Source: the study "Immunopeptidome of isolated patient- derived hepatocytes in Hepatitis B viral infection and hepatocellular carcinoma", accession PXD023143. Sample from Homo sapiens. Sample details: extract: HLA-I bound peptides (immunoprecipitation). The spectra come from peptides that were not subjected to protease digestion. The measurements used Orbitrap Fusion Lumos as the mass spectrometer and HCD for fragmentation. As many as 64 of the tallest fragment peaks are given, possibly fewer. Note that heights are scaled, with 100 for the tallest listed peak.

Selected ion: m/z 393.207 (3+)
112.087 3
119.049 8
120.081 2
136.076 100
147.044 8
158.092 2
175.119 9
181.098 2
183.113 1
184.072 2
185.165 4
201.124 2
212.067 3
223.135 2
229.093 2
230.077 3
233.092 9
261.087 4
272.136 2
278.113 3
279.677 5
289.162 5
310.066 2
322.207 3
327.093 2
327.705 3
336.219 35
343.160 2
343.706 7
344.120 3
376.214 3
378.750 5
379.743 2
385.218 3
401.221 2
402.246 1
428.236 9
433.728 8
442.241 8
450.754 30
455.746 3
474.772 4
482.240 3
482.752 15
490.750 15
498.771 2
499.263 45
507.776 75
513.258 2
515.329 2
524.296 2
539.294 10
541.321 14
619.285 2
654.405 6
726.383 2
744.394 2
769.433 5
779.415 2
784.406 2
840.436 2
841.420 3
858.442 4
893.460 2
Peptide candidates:
1. YNNDLLRNR - 99%
Chemical formula: C49H80N18O16
Intensity explained: 72%
Bond coverage: 7 of 8
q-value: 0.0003
Protein: Solute carrier organic anion transporter family member 2B1 (SLCO2B1, O94956)
Species: Homo sapiens
Neutral mass: 1176.599 Da
Assignments:
112.087 3 immonium R-NH3
119.049 8 unknown
120.081 2 unknown
136.076 100 immonium Y
147.044 8 unknown
158.092 2 y1-NH3
175.119 9 y1
181.098 2 unknown
183.113 1 unknown
184.072 2 unknown
185.165 4 unknown
201.124 2 unknown
212.067 3 unknown
223.135 2 y3++
229.093 2 NN internal
230.077 3 ND internal
233.092 9 unknown
261.087 4 b2-NH3
272.136 2 y2-NH3
278.113 3 b2
279.677 5 y4++
289.162 5 y2
310.066 2 unknown
322.207 3 unknown
327.093 2 unknown
327.705 3 y5-NH3++
336.219 35 y5++
343.160 2 NDL internal
343.706 7 unknown
344.120 3 NND internal
376.214 3 unknown
378.750 5 unknown
379.743 2 unknown
385.218 3 y6-NH3++
401.221 2 unknown
402.246 1 unknown
428.236 9 y3-NH3
433.728 8 unknown
442.241 8 y7-NH3++
450.754 30 y7++
455.746 3 unknown
474.772 4 unknown
482.240 3 unknown
482.752 15 unknown
490.750 15 unknown
498.771 2 y8-H2O++
499.263 45 y8-NH3++
507.776 75 y8++
513.258 2 unknown
515.329 2 unknown
524.296 2 unknown
539.294 10 unknown
541.321 14 y4-NH3
619.285 2 unknown
654.405 6 y5-NH3
726.383 2 unknown
744.394 2 unknown
769.433 5 y6-NH3
779.415 2 unknown
784.406 2 unknown
840.436 2 unknown
841.420 3 unknown
858.442 4 unknown
893.460 2 unknown